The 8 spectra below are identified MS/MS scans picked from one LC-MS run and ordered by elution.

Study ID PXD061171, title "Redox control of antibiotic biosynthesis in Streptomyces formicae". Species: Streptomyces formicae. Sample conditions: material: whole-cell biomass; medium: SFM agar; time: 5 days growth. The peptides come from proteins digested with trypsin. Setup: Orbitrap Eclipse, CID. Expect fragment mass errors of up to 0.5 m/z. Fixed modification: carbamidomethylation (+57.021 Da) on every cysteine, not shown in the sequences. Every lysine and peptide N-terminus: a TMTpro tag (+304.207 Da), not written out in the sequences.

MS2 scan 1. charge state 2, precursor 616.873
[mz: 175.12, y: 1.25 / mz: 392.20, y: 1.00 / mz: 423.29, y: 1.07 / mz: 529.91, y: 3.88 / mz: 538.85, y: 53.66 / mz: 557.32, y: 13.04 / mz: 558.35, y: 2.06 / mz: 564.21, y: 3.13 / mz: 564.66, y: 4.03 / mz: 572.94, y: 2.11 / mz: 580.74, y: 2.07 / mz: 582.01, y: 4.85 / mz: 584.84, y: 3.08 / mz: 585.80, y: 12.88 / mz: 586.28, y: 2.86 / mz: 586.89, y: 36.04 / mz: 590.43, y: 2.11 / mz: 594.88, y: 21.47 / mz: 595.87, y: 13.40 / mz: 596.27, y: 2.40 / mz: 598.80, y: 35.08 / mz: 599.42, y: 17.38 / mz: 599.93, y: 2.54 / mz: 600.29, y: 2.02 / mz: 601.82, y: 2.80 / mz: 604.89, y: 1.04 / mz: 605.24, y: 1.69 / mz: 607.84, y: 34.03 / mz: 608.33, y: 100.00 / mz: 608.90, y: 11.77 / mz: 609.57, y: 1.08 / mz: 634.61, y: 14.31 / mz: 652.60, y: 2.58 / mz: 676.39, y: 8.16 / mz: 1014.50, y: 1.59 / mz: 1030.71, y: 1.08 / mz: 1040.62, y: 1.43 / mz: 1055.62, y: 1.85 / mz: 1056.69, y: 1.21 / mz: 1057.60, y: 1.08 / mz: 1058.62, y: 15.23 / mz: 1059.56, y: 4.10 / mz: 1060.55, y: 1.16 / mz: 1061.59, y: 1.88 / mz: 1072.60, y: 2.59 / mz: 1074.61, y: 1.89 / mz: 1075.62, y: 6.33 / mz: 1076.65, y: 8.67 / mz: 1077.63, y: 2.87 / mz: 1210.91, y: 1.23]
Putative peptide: SQRPLATR (0.90)
Ions assigned: y1 = 175.12, y5 = 557.32, b3 = 676.39, b7 = 1058.62, b7++ = 529.91, b7-H2O = 1040.62, precursor-H2O++ = 608.33, y5 isotope = 558.35, b7 isotope = 1059.56

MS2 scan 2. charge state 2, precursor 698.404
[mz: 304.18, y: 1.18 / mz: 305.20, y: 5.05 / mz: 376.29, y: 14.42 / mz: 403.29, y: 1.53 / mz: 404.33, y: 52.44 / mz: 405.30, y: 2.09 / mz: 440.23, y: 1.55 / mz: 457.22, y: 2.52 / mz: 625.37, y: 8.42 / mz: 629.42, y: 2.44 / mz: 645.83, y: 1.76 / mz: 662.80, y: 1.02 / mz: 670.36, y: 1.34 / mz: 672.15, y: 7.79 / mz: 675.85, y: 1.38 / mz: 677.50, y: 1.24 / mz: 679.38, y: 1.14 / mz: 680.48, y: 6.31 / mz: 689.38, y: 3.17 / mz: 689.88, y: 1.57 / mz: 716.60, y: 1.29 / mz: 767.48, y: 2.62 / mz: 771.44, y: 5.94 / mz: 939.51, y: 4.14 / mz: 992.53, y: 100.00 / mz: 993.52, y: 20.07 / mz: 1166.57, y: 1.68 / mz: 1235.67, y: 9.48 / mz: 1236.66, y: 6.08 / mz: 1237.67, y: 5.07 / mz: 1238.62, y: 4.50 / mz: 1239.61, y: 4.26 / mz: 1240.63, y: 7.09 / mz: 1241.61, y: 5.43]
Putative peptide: VPQAAPAPGGAR (0.90)
Ions assigned: y5 = 457.22, y7 = 625.37, y9 = 767.48, y11 = 992.53, b1 = 404.33, b3 = 629.42, b5 = 771.44, b7 = 939.51, y8-NH3 = 679.38, a1 = 376.29, precursor-H2O++ = 689.38, b1 isotope = 405.30, y11 isotope = 993.52

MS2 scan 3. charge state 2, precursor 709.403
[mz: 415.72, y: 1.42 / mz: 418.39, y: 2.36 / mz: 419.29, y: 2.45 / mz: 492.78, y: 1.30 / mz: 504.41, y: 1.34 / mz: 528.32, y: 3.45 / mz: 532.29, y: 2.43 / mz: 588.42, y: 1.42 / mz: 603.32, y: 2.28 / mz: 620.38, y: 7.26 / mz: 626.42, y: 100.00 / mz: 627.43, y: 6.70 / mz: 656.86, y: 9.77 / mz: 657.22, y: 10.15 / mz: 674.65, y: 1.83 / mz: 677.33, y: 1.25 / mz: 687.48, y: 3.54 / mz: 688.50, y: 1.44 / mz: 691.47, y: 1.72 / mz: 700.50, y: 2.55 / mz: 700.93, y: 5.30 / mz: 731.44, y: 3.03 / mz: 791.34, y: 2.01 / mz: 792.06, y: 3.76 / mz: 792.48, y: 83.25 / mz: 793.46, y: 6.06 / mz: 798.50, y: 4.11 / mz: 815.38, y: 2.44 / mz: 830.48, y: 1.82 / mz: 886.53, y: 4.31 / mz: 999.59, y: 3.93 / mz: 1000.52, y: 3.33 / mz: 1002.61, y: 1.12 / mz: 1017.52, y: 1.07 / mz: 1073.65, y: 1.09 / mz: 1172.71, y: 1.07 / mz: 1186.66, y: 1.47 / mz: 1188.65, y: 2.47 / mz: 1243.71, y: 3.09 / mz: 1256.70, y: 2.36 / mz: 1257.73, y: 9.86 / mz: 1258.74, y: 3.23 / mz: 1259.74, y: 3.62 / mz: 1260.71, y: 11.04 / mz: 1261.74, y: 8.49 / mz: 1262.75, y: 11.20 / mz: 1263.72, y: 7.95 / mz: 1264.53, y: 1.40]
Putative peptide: LSDGDPGALIR (0.99)
Ions assigned: y6 = 626.42, y8 = 798.50, b1 = 418.39, b3 = 620.38, b5 = 792.48, b8 = 1017.52, b10 = 1243.71, b3-NH3 = 603.32, b8-H2O = 999.59, precursor-H2O++ = 700.50, y6 isotope = 627.43, b5 isotope = 793.46

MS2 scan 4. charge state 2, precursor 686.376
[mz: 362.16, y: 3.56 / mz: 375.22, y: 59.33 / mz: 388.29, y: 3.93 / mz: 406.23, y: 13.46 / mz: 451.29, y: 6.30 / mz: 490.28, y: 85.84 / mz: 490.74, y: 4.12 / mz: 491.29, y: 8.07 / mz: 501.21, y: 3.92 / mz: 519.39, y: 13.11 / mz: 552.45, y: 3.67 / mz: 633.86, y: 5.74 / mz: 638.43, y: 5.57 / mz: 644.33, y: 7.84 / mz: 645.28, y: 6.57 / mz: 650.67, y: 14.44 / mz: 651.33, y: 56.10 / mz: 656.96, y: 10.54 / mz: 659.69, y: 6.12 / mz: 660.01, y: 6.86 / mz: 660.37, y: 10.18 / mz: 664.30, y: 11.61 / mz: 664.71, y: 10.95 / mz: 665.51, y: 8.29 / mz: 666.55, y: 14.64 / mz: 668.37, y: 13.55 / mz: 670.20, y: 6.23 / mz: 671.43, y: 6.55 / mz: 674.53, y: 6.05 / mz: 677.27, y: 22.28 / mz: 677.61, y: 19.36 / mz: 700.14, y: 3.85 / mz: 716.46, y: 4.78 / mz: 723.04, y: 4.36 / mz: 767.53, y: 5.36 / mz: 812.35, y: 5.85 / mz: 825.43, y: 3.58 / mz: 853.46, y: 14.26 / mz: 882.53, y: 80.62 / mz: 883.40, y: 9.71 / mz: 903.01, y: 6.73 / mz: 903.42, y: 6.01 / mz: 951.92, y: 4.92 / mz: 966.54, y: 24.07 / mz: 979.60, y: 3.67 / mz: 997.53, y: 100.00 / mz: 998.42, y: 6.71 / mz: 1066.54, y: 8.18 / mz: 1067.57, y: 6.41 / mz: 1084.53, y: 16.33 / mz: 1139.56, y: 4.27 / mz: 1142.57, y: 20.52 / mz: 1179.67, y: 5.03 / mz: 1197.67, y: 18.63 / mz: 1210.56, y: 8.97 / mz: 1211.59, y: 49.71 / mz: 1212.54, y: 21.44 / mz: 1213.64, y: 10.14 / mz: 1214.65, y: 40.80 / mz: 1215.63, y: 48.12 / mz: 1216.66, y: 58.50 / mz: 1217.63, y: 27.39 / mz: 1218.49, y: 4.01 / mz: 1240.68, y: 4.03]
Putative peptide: TLFTDDSIR (0.99)
Ions assigned: y3 = 375.22, y4 = 490.28, y7 = 853.46, y8 = 966.54, b1 = 406.23, b2 = 519.39, b3 = 666.55, b4 = 767.53, b5 = 882.53, b6 = 997.53, b7 = 1084.53, b8 = 1197.67, b6-H2O = 979.60, b7-H2O = 1066.54, b8-H2O = 1179.67, a3 = 638.43, precursor-H2O++ = 677.27, b5 isotope = 883.40, b6 isotope = 998.42

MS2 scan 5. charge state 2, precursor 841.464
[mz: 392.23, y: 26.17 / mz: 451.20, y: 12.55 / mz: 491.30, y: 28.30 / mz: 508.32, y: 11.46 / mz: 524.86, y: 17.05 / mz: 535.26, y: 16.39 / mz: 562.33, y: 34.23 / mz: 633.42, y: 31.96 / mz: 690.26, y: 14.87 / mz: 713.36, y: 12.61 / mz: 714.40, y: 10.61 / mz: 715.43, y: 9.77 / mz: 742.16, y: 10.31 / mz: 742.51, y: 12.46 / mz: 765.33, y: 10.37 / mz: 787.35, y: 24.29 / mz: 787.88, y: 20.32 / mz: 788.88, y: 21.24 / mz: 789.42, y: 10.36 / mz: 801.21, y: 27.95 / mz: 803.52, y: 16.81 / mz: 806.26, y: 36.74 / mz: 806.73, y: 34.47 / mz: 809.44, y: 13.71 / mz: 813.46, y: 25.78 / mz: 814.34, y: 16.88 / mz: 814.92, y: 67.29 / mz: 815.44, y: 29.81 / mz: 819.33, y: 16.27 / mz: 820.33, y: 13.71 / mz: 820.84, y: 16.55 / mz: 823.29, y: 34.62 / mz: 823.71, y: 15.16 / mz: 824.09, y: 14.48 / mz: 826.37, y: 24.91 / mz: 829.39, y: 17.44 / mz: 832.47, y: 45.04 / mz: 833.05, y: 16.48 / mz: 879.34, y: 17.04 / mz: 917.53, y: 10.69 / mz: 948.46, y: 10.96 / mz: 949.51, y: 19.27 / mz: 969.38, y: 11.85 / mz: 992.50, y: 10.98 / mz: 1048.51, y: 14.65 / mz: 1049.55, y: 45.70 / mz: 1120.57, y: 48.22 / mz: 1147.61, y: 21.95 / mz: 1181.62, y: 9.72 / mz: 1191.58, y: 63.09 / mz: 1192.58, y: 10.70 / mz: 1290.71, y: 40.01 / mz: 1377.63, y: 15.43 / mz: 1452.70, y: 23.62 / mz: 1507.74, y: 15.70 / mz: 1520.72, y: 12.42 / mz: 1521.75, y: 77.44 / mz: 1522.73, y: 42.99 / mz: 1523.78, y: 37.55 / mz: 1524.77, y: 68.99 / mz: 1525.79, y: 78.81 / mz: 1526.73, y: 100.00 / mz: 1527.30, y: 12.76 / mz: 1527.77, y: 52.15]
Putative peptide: SVAAGLNMVSSVSR (0.99)
Ions assigned: y5 = 535.26, y7 = 765.33, y8 = 879.34, y9 = 992.50, y10 = 1049.55, y11 = 1120.57, y12 = 1191.58, y13 = 1290.71, b1 = 392.23, b2 = 491.30, b3 = 562.33, b4 = 633.42, b5 = 690.26, b6 = 803.52, b7 = 917.53, b8 = 1048.51, b9 = 1147.61, b13 = 1507.74, precursor-H2O++ = 832.47, y12 isotope = 1192.58

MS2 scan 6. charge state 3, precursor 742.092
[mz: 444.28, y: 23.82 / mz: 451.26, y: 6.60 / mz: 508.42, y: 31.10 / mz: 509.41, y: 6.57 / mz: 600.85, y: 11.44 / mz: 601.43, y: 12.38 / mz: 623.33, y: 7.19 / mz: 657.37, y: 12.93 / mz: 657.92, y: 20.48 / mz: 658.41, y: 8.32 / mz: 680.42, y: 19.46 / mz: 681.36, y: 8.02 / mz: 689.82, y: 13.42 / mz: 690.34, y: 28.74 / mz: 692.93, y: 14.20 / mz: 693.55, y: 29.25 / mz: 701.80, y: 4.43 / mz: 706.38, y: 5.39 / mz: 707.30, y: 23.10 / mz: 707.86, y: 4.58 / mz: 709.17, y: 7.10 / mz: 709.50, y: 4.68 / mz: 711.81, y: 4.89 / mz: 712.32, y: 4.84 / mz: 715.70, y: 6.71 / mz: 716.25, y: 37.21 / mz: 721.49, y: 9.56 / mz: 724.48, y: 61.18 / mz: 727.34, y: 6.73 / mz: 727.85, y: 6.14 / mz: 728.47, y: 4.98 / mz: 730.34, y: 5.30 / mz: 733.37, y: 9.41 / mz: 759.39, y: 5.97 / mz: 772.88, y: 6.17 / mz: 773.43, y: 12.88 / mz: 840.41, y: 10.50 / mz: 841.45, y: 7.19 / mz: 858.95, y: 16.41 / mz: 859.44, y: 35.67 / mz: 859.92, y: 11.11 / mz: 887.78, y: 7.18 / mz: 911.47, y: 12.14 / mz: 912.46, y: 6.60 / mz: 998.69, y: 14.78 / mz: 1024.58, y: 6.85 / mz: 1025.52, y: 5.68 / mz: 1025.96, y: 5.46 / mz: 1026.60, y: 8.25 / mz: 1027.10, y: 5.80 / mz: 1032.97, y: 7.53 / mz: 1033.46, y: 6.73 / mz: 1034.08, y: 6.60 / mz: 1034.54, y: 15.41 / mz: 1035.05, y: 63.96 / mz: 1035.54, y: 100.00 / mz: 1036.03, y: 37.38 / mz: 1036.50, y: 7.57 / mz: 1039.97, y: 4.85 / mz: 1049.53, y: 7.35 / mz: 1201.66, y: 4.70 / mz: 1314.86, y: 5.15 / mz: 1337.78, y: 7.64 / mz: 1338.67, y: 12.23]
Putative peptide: LTRPDSLLLACGDGK (0.99)
Ions assigned: y1 = 451.26, y2 = 508.42, y3 = 623.33, y4 = 680.42, y5 = 840.41, y6 = 911.47, y7 = 1024.58, y10 = 1337.78, b5++ = 444.28, b8++ = 600.85, b10++ = 692.93, b11++ = 773.43, b13++ = 859.44, b9++ or b3-H2O = 657.37, y2 isotope = 509.41, y4 isotope = 681.36, y5 isotope = 841.45, y6 isotope = 912.46, y7 isotope = 1025.52

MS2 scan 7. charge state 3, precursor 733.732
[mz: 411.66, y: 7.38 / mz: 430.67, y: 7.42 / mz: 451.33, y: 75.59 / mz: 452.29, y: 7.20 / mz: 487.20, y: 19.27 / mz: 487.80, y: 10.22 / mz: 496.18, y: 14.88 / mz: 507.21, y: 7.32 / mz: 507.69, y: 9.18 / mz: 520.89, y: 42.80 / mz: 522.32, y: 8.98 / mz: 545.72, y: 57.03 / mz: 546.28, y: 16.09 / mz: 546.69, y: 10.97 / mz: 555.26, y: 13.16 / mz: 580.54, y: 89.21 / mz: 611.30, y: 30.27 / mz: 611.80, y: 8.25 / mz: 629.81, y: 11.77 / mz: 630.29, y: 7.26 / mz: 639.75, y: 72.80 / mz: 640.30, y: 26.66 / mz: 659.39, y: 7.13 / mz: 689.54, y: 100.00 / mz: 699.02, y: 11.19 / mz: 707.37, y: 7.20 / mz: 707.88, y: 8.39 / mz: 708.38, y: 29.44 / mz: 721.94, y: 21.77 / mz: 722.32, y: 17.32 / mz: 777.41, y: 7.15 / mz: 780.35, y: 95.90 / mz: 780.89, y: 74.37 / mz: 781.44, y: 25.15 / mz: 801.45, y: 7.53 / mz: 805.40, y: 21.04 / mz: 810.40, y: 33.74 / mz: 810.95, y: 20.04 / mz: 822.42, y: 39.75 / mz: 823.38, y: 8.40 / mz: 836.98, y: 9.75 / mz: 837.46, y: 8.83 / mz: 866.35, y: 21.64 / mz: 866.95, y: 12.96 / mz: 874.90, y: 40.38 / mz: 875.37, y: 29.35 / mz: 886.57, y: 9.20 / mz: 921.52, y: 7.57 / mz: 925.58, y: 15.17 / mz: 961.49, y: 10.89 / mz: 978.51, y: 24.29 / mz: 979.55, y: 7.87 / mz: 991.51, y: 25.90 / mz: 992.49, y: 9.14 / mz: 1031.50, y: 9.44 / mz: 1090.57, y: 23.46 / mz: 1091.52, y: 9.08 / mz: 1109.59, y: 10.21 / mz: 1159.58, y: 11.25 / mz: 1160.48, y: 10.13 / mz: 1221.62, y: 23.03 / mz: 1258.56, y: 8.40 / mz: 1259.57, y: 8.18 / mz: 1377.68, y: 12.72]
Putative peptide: DEDITIVMGVNQEK (0.99)
Ions assigned: y1 = 451.33, y2 = 580.54, y3 = 708.38, y4 = 822.42, y4++ = 411.66, y5 = 921.52, y6 = 978.51, y7 = 1109.59, y7++ = 555.26, b4 = 777.41, b6 = 991.51, b7 = 1090.57, b7++ = 545.72, b8 = 1221.62, b8++ = 611.30, b9++ = 639.75, b10 = 1377.68, b10++ = 689.54, b12++ = 810.40, b13++ = 874.90, y4-NH3 = 805.40, y6-NH3 = 961.49, b12-H2O++ = 801.45, y1 isotope = 452.29, y4 isotope = 823.38, y6 isotope = 979.55, b6 isotope = 992.49, b7 isotope = 1091.52

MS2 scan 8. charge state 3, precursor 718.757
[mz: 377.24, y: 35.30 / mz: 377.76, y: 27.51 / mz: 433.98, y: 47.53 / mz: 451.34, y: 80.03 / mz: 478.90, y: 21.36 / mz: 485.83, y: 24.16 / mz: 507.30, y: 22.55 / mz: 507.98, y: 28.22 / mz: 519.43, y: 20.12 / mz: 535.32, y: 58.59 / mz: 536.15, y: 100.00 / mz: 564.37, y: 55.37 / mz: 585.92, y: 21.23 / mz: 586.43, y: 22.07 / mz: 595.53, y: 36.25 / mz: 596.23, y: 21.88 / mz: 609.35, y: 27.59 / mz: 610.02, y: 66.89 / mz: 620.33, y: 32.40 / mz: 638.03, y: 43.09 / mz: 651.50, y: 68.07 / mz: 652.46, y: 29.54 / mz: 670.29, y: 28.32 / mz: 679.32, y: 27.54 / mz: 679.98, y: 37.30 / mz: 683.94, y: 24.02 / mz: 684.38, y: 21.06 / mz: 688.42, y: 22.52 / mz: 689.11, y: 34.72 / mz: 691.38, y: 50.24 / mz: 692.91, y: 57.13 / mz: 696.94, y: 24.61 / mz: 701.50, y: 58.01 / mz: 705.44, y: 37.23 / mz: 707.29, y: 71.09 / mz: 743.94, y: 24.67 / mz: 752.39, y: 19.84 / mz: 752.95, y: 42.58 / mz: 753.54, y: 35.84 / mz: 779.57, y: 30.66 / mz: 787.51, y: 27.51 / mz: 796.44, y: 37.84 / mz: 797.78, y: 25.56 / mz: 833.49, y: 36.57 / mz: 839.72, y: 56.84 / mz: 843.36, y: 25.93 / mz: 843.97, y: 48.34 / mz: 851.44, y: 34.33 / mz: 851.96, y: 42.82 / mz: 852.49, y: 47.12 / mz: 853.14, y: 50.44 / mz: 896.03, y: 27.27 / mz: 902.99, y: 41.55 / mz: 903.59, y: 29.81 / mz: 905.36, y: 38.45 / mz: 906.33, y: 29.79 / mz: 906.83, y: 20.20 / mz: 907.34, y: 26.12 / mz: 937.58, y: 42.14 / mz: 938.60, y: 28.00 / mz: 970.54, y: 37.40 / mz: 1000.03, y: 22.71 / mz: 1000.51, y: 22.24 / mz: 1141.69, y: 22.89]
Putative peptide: LTPHLFGFGTQSLK (0.99)
Ions assigned: y1 = 451.34, y2 = 564.37, y3 = 651.50, y4 = 779.57, y6 = 937.58, y8 = 1141.69, y10++ = 701.50, b2 = 519.43, b4 = 753.54, b4++ = 377.24, b5++ = 433.98, b6++ = 507.30, b7++ = 536.15, b8++ = 609.35, b9++ = 638.03, b10++ = 688.42, b11++ = 752.39, b13++ = 852.49, y3 isotope = 652.46, y6 isotope = 938.60